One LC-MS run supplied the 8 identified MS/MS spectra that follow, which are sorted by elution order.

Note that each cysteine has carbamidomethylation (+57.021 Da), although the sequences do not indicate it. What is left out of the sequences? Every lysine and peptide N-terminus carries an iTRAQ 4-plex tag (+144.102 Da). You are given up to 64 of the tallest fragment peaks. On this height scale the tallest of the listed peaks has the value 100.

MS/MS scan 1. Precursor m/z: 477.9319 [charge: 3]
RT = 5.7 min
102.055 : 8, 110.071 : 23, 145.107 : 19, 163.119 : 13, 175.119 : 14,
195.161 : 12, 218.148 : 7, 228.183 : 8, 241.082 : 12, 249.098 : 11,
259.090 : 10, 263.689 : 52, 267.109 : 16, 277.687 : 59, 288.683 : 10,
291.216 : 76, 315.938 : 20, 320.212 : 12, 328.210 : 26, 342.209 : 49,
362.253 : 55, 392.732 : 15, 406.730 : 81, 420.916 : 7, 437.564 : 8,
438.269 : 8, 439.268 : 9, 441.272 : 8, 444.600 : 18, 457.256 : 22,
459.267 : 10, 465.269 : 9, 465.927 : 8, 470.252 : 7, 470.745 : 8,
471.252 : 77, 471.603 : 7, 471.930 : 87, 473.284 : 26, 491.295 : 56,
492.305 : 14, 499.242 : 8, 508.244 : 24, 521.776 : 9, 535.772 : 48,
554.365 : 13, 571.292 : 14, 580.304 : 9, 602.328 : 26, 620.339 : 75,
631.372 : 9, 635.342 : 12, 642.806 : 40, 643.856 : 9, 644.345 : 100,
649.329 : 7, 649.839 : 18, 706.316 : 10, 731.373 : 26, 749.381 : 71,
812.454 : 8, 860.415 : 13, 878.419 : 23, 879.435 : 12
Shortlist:
1. KHEEEEAK	0.99
Formula: C53[13C]9H102N15[15N]3O20; Cleavages seen: 7 of 7; Protein match: Proteasome subunit alpha type-4 (PSMA4, P25789); Protein's organism: Homo sapiens
Fragment assignments: 471.930 is precursor-H2O^3+ | 406.730 is b(4)^2+ | 471.252 is b(5)^2+ | 291.216 is y(1) | 620.339 is y(4) | 749.381 is y(5) | 277.687 is b(2)^2+ | 491.295 is y(3) | 362.253 is y(2) | 342.209 is b(3)^2+ | 535.772 is b(6)^2+ | 731.373 is y(5)-H2O | 473.284 is y(3)-H2O | 602.328 is y(4)-H2O | 508.244 is y(7)^2+ | 110.071 is immonium H | 878.419 is y(6) | 145.107 is tag ion | 267.109 is int HE | 492.305 is y(3) 13C | 571.292 is b(7)^2+ | 860.415 is y(6)-H2O | 554.365 is b(2) | 241.082 is int EE-H2O | 879.435 is y(6) 13C | 249.098 is int HE-H2O | 259.090 is int EE | 102.055 is immonium E | 499.242 is y(7)-H2O^2+ | 812.454 is b(4)

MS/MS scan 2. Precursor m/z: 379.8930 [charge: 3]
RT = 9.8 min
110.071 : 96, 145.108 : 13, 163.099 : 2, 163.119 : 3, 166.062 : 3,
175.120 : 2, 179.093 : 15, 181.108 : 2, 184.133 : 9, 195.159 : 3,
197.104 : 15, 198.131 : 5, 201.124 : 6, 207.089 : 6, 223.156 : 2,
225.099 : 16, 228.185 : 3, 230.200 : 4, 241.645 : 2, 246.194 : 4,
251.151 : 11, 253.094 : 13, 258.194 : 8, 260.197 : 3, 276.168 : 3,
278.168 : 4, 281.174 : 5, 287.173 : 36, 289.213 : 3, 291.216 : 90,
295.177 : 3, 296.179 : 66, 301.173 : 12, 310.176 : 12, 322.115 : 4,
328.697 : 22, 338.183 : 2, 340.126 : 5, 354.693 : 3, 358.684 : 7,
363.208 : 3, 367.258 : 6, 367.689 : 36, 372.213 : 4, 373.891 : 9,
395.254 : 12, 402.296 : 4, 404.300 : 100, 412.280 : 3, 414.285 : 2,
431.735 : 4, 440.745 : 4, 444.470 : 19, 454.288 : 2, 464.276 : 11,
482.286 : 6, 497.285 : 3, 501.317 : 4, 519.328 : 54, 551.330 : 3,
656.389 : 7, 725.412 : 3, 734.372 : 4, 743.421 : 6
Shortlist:
1. LHSHDIK	0.99
Formula: C45[13C]6H84N14[15N]2O13; Cleavages seen: 6 of 6; Protein match: Stromal cell-derived factor 2-like protein 1 (SDF2L1, Q9HCN8); Protein's organism: Homo sapiens
Fragment assignments: 404.300 is y(2) | 110.071 is immonium H | 291.216 is y(1) | 519.328 is y(3) | 367.689 is b(5)^2+ | 328.697 is y(4)^2+ | 225.099 is int HS | 197.104 is int HS-CO | 253.094 is int HD | 145.108 is tag ion | 310.176 is b(4)^2+ | 301.173 is b(4)-H2O^2+ | 395.254 is b(2) | 464.276 is b(3)-H2O | 373.891 is precursor-H2O^3+ | 258.194 is b(1) | 656.389 is y(4) | 358.684 is b(5)-H2O^2+ | 207.089 is int HS-H2O | 482.286 is b(3) | 743.421 is y(5) | 367.258 is a(2) | 340.126 is int SHD | 198.131 is b(2)^2+ | 322.115 is int SHD-H2O | 431.735 is y(6)-H2O^2+ | 440.745 is y(6)^2+ | 230.200 is a(1) | 501.317 is y(3)-H2O | 372.213 is y(5)^2+ | 734.372 is b(5) | 725.412 is y(5)-H2O | 363.208 is y(5)-H2O^2+ | 241.645 is b(3)^2+ | 454.288 is a(3)

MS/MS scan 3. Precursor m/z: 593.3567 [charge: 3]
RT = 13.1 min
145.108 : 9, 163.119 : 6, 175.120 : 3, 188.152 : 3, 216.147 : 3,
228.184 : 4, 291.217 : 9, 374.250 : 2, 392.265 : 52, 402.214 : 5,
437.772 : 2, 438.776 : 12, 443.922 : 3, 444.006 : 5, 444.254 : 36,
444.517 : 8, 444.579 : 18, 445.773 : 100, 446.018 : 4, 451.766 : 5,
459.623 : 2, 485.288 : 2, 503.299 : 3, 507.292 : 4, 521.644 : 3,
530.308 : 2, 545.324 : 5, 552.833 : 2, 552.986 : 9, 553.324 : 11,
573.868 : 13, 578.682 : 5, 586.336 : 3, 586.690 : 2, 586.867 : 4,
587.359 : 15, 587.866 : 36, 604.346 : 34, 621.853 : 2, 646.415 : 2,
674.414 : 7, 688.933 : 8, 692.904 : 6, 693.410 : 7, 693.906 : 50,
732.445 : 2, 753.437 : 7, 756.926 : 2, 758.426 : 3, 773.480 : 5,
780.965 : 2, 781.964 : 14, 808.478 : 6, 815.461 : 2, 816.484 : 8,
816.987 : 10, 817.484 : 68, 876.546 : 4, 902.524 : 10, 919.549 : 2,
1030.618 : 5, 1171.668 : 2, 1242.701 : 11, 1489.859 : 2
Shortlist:
1. AGEKVEKPDTK	0.99
Formula: C67[13C]12H136N18[15N]4O23; Cleavages seen: 9 of 10; Protein match: Large ribosomal subunit protein eL6 (RPL6, Q02878); Protein's organism: Homo sapiens
Fragment assignments: 392.265 is y(2) | 693.906 is b(9)^2+ | 587.866 is b(7)^2+ | 604.346 is y(4) | 587.359 is precursor-H2O^3+ | 781.964 is y(10)^2+ | 438.776 is y(5)^2+ | 902.524 is b(6) | 145.108 is tag ion | 291.217 is y(1) | 688.933 is y(8)^2+ | 674.414 is b(4) | 402.214 is b(3) | 773.480 is b(5) | 451.766 is b(6)^2+ | 507.292 is y(3) | 876.546 is y(5) | 216.147 is b(1) | 188.152 is a(1) | 586.336 is y(4)-H2O | 503.299 is y(6)^2+ | 521.644 is y(10)^3+ | 374.250 is y(2)-H2O | 646.415 is a(4) | 485.288 is int KPD | 552.833 is y(7)^2+ | 459.623 is y(8)^3+

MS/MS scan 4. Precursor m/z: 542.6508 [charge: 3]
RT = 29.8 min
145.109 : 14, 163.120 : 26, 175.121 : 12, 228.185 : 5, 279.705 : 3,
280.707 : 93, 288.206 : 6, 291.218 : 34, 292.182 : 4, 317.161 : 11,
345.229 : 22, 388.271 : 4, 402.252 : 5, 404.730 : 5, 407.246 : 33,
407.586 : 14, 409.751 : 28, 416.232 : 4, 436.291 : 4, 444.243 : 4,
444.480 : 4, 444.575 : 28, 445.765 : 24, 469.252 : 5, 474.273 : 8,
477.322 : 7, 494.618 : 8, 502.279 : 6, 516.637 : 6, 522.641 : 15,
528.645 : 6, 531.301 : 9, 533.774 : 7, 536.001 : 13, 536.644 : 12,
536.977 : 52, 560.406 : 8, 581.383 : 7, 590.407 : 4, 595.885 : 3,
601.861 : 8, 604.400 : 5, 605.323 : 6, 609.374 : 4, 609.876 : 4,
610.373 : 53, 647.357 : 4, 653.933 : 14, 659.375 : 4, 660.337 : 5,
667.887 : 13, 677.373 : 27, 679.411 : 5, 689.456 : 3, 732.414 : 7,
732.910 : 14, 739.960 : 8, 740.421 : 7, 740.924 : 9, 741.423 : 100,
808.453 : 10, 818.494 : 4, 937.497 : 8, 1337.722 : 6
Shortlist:
1. FDKEEEIRK	0.99
Formula: C64[13C]9H120N17[15N]3O21; Cleavages seen: 7 of 8; Protein match: Stalled ribosome sensor GCN1 (GCN1, Q92616); Protein's organism: Homo sapiens
Fragment assignments: 280.707 is y(3)^2+ | 610.373 is y(7)^2+ | 536.977 is precursor-NH3^3+ | 291.218 is y(1) | 407.246 is y(7)^3+ | 409.751 is y(5)^2+ | 345.229 is y(4)^2+ | 407.586 is y(7)^3+ 13C | 145.109 is tag ion | 667.887 is y(8)^2+ | 536.644 is precursor-H2O^3+ | 808.453 is b(4) | 531.301 is int KEE | 560.406 is y(3) | 937.497 is b(5) | 474.273 is y(6)^2+ | 601.861 is y(7)-NH3^2+ | 533.774 is b(6)^2+ | 679.411 is b(3) | 469.252 is b(5)^2+ | 660.337 is int KEEE | 404.730 is b(4)^2+ | 402.252 is int KE | 818.494 is y(5) | 292.182 is b(1) | 689.456 is y(4)

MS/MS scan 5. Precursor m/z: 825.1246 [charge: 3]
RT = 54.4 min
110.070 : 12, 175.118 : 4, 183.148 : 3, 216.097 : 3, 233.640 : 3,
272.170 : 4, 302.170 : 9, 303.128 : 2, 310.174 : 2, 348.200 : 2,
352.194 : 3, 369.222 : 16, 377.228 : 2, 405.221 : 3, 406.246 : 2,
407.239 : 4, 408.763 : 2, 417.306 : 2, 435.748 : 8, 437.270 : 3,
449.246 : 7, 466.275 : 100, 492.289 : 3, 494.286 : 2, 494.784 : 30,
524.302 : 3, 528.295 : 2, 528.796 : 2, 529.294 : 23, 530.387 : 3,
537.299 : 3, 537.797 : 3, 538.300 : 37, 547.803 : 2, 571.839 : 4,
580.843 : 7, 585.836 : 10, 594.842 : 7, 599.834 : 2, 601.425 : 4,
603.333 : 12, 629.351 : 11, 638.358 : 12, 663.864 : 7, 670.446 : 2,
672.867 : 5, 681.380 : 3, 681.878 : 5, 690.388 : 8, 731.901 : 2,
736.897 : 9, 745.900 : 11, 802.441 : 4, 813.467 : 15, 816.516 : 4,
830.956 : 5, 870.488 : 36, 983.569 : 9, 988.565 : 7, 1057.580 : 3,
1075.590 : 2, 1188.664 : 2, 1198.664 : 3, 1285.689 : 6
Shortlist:
1. KLASQGDSISSQLGPIHPPPR	0.99
Formula: C103[13C]6H181N31[15N]2O32; Cleavages seen: 18 of 20; Protein match: Far upstream element-binding protein 2 (KHSRP, Q92945); Protein's organism: Homo sapiens
Fragment assignments: 466.275 is y(4) | 538.300 is b(8)^2+ | 870.488 is y(8) | 494.784 is b(7)^2+ | 529.294 is b(8)-H2O^2+ | 369.222 is y(3) | 813.467 is y(7) | 638.358 is b(10)^2+ | 603.333 is y(5) | 110.070 is immonium H | 629.351 is b(10)-H2O^2+ | 745.900 is b(12)^2+ | 585.836 is b(9)-H2O^2+ | 983.569 is y(9) | 736.897 is b(12)-H2O^2+ | 302.170 is y(5)^2+ | 435.748 is y(8)^2+ | 594.842 is b(9)^2+ | 449.246 is y(4)-NH3 | 988.565 is b(7) | 1285.689 is y(12) | 672.867 is b(11)-H2O^2+ | 830.956 is b(14)^2+ | 681.878 is b(11)^2+ | 601.425 is b(3) | 175.118 is y(1) | 272.170 is y(2) | 407.239 is y(7)^2+ | 816.516 is b(5) | 802.441 is b(13)^2+ | 492.289 is y(9)^2+ | 405.221 is int GPIH | 437.270 is b(6)^2+ | 530.387 is b(2) | 1057.580 is b(8)-H2O | 216.097 is int SQ | 352.194 is y(3)-NH3 | 1198.664 is y(11) | 233.640 is y(4)^2+ | 1188.664 is b(9) | 1075.590 is b(8) | 670.446 is b(4)-H2O | 408.763 is b(5)^2+ | 547.803 is y(10)-NH3^2+ | 348.200 is int PIH | 599.834 is y(11)^2+ | 417.306 is b(1) | 303.128 is int SSQ

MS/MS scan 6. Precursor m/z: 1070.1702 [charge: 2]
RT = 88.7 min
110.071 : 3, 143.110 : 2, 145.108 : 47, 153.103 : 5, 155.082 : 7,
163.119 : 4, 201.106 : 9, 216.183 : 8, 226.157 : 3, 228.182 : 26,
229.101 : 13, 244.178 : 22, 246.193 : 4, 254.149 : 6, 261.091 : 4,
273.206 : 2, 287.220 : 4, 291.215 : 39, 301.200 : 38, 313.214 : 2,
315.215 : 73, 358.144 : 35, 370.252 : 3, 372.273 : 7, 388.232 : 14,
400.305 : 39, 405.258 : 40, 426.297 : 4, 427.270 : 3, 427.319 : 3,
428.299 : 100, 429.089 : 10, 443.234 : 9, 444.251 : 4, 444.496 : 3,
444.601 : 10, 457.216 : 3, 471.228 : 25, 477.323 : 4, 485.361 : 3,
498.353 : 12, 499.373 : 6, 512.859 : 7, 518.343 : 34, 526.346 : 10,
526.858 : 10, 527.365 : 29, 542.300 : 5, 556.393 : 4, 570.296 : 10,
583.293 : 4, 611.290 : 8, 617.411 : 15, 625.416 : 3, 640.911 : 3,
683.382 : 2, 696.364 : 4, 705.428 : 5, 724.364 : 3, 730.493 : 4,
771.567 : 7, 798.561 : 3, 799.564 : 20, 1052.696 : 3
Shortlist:
1. VAIVKPGVPMEIVLNK	0.99
Formula: C91[13C]9H175N22[15N]3O23S; Cleavages seen: 12 of 15; Protein match: Hypoxia up-regulated protein 1 (HYOU1, Q9Y4L1); Protein's organism: Homo sapiens
Fragment assignments: 428.299 is b(3) | 315.215 is b(2) | 145.108 is tag ion | 405.258 is y(2) | 400.305 is a(3) | 291.215 is y(1) | 358.144 is int PME | 518.343 is y(3) | 527.365 is b(4) | 471.228 is int PMEI | 244.178 is b(1) | 799.564 is b(5) | 617.411 is y(4) | 388.232 is y(2)-NH3 | 229.101 is int PM | 526.858 is b(8)^2+ | 526.346 is int VKPG | 570.296 is int PMEIV | 201.106 is int PM-CO | 611.290 is int PGVPME | 216.183 is a(1) | 372.273 is int VK | 155.082 is int PG | 771.567 is a(5) | 254.149 is int PGV | 499.373 is a(4) | 705.428 is b(11)^2+ | 287.220 is a(2) | 730.493 is y(5) | 556.393 is int AIVK | 261.091 is int ME | 457.216 is int VPME | 370.252 is int KP | 485.361 is int IVK | 640.911 is b(10)^2+ | 273.206 is y(1)-H2O | 683.382 is int PMEIVL

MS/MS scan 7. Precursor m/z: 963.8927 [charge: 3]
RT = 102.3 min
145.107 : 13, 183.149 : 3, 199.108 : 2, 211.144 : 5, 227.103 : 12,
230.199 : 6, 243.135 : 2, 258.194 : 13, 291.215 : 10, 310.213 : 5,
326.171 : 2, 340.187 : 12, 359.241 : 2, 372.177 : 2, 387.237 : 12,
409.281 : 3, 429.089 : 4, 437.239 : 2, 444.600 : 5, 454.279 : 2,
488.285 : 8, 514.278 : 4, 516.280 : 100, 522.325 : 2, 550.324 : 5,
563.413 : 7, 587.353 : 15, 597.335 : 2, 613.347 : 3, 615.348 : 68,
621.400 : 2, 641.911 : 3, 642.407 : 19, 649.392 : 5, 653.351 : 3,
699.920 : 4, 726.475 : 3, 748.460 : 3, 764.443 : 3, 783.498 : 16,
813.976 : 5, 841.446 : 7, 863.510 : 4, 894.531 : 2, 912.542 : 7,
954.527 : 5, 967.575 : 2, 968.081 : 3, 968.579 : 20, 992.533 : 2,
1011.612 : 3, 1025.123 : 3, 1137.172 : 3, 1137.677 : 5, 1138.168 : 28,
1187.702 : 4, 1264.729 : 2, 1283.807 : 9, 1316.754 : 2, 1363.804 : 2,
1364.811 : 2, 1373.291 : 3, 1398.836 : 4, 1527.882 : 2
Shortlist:
1. IEEVPELPLVVEDKVEGYKK	0.99
Formula: C122[13C]12H221N27[15N]4O38; Cleavages seen: 17 of 19; Protein match: Large ribosomal subunit protein uL4 (RPL4, P36578); Protein's organism: Homo sapiens
Fragment assignments: 516.280 is b(3) | 615.348 is b(4) | 1138.168 is y(16)^2+ | 968.579 is y(13)^2+ | 642.407 is y(7)^2+ | 783.498 is y(4) | 587.353 is a(4) | 145.107 is tag ion | 258.194 is b(1) | 227.103 is int PE | 340.187 is int PEL | 387.237 is b(2) | 291.215 is y(1) | 1283.807 is y(7) | 488.285 is a(3) | 912.542 is y(5) | 563.413 is y(2) | 841.446 is b(6) | 230.199 is a(1) | 310.213 is int PLV | 954.527 is b(7) | 649.392 is int PELPLV | 813.976 is y(10)^2+ | 211.144 is int LP | 550.324 is int PELPL | 699.920 is y(8)^2+ | 1187.702 is y(17)^2+ | 1398.836 is y(8) | 863.510 is y(11)^2+ | 1025.123 is y(14)^2+ | 1011.612 is y(6) | 183.149 is int LP-CO | 764.443 is y(9)^2+ | 726.475 is y(3) | 653.351 is int PLVVED | 409.281 is int PLVV | 1527.882 is y(9) | 199.108 is int PE-CO | 1316.754 is y(19)^2+ | 894.531 is y(5)-H2O | 326.171 is int EVP | 437.239 is int PELP | 359.241 is a(2) | 597.335 is b(4)-H2O | 243.135 is int EL

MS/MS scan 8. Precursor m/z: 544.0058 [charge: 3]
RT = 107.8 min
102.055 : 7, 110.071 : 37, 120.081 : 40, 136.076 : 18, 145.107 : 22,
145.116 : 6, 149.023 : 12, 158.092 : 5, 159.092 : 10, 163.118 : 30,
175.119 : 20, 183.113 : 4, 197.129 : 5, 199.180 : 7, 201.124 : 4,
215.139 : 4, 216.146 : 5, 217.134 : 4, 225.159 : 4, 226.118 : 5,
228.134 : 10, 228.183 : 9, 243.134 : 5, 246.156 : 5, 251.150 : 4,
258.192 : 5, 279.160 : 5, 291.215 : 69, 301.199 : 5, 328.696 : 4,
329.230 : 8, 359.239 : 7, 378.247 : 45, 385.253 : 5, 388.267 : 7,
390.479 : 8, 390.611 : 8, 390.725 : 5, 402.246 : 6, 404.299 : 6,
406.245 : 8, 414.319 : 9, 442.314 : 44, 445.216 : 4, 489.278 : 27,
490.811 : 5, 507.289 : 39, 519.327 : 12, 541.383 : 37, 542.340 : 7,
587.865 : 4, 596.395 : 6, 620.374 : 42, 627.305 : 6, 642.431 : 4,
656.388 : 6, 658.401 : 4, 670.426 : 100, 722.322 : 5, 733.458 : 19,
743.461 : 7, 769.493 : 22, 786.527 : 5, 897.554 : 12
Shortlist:
1. ALLVEVQLLESK	0.99
Formula: C69[13C]6H132N16[15N]2O21; Cleavages seen: 11 of 11; Protein match: 26S proteasome non-ATPase regulatory subunit 11 (PSMD11, O00231); Protein's organism: Homo sapiens
Fragment assignments: 670.426 is b(5) | 291.215 is y(1) | 378.247 is y(2) | 442.314 is b(3) | 620.374 is y(4) | 507.289 is y(3) | 541.383 is b(4) | 489.278 is y(3)-H2O | 769.493 is b(6) | 145.107 is tag ion | 733.458 is y(5) | 897.554 is b(7) | 228.134 is int VQ | 414.319 is a(3) | 329.230 is b(2) | 102.055 is immonium E | 216.146 is b(1) | 243.134 is int LE | 215.139 is int LE-CO | 642.431 is a(5)

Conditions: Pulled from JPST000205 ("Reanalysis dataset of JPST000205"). Sample origin: Homo sapiens. Quantitative proteomics comparing a metastatic clone of the colorectal cancer cell line HCT116 with its non-metastatic parent clone. Samples were iTRAQ 4-plex labelled (metastatic: 116/117. iTRAQ 4-plex labelled peptides from HCT116 clones, SCX fractionation, reversed-phase LC-MS/MS on LTQ Orbitrap Velos with HCD (and CID) fragmentation. Recorded for this sample: strain: HCT116; material: cells; health: colorectal cancer; itraq mix: metastatic clone (116, 117) vs non-metastatic parent clone (114, 115). The digestion used trypsin. Acquired on LTQ Orbitrap Velos.